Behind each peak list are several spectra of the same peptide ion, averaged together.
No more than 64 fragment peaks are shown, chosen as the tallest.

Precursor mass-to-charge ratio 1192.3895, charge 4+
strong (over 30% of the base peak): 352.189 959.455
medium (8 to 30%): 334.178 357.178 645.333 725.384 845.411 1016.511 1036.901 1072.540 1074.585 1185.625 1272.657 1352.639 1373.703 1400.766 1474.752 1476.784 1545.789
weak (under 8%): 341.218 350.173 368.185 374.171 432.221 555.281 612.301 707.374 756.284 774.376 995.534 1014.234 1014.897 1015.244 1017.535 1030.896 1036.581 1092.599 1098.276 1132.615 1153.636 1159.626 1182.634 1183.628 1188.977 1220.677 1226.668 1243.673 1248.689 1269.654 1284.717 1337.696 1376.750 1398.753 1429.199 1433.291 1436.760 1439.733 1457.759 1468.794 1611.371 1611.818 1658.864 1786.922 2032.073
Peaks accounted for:
341.218,int LIN
357.178,b4
432.221,y3
555.281,b6
612.301,b7
645.333,y5
707.374,b8-H2O
725.384,b8
774.376,y6
845.411,y7
959.455,y8
1036.901,b32(3+)
1072.540,y9
1074.585,b33(3+)
1098.276,b34(3+)
1185.625,y10
1269.654,b13
1272.657,y11
1373.703,y12
1474.752,y13
1545.789,y14
1611.371,b33(2+)
1658.864,y15
1786.922,y17
Sequence: IGADPTGLPFNSVIALELHGGKPLSPLVN(deam)AGAIATTSLINAENVEQR (prob. 0.50); IGADPTGLPFN(deam)SVIALELHGGKPLSPLVNAGAIATTSLINAENVEQR (prob. 0.40)
Source protein: Glutaminase 1 (glsA1, P77454); Organism: Escherichia coli

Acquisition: Source organism: Escherichia coli. Fragmentation by HCD.